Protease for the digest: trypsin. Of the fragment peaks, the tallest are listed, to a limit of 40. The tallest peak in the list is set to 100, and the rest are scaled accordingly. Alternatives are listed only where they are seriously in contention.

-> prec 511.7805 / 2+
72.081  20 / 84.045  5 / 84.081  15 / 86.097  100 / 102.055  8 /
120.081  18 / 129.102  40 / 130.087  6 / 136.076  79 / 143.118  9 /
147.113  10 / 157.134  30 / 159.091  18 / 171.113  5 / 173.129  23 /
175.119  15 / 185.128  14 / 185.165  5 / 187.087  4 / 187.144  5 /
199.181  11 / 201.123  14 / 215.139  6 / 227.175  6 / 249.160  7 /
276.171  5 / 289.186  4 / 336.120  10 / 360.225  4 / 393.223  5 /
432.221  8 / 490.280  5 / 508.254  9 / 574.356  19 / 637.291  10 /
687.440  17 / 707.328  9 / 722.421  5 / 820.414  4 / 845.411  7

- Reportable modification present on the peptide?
  Negative.

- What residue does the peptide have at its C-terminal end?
  K (lysine).

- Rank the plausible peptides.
  * DGYLTLAAAK	0.99

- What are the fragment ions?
  y1	147.113
y3	289.186
y4	360.225
y6	574.356
y7	687.440
b3	336.120
y1-H2O	129.102
y1-NH3	130.087
y2-NH3	201.123
int. LA-CO	157.134
int. LA	185.128
int. LT-CO	187.144
int. LT	215.139
imm K-NH3	84.081
imm L/I	86.097
imm Y	136.076

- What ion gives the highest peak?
  Peak m/z 86.097 -> imm L/I: the immonium ion of leucine or isoleucine.

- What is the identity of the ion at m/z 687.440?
  m/z 687.440 is identified as y7, representing the last 7 residues (LTLAAAK), charge 1+.

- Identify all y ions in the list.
  y1, y3, y4, y6 and y7.